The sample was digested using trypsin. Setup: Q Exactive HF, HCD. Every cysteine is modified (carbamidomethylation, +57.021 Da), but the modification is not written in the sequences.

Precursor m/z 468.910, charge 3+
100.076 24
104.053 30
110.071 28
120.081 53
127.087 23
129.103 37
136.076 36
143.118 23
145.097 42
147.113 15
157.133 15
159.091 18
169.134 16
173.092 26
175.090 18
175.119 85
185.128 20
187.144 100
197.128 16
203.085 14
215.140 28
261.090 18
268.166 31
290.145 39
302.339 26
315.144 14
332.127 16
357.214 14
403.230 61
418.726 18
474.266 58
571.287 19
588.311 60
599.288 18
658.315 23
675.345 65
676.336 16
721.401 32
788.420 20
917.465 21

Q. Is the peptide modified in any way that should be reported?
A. Modifications to report: none.

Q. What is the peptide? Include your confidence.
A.
  ATLAMELSNALDR, probability 0.99

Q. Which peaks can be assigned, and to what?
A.
y1 +R: 175.119
y2 +D: 290.145
y3 +L: 403.230
y4 +A: 474.266
y5 +N: 588.311
y6 +S: 675.345
y7 +L: 788.420
y8 +E: 917.465
b2 +AT: 173.092
b4 +LA: 357.214
y5-NH3: 571.287
y6-NH3: 658.315
b3-H2O: 268.166
b6-H2O: 599.288
a2: 145.097
int LA-CO: 157.133
int AM-CO: 175.090
int LA: 185.128
int TL-CO: 187.144
int TL-H2O: 197.128
int AM: 203.085
int TL: 215.140
int ME: 261.090
int AME: 332.127
imm. M: 104.053

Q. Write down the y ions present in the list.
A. y1, y2, y3, y4, y5, y6, y7 and y8.